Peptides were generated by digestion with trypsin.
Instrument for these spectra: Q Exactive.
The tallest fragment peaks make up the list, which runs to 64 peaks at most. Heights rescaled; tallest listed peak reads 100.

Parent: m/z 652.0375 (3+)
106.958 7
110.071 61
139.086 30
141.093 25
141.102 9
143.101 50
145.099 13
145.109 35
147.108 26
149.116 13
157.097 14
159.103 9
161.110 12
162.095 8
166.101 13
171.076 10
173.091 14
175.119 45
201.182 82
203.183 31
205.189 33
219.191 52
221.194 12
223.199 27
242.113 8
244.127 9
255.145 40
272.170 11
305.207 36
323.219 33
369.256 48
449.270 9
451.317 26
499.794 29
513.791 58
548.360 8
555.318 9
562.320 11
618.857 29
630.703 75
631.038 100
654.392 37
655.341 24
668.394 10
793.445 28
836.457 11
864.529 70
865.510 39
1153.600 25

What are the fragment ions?
175.12 [y1 +R]; 272.17 [y2 +P]; 369.26 [b1++ +[+304.2054]-K[+304.2054]]; 449.27 [b2++ +C[+57.0215]]; 513.79 [b3++ +E]; 562.32 [b4++ +P]; 618.86 [b5++ +I]; 668.39 [b6++ +V]; 255.15 [y2-NH3]; 555.32 [y5-CH4SO]; 654.39 [y6-CH4SO]; 1153.60 [y10-CH4SO]; 630.70 [precursor-CH4SO+++]; 305.21 [cleaved tag]; 631.04 [precursor-CH4SO+++ 13C]

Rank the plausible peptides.
[+304.2054]-K[+304.2054]C[+57.0215]EPIVM[+15.9949]TVPR - confident, 99%

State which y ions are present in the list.
y1 and y2.

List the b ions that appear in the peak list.
b1, b2, b3, b4, b5 and b6.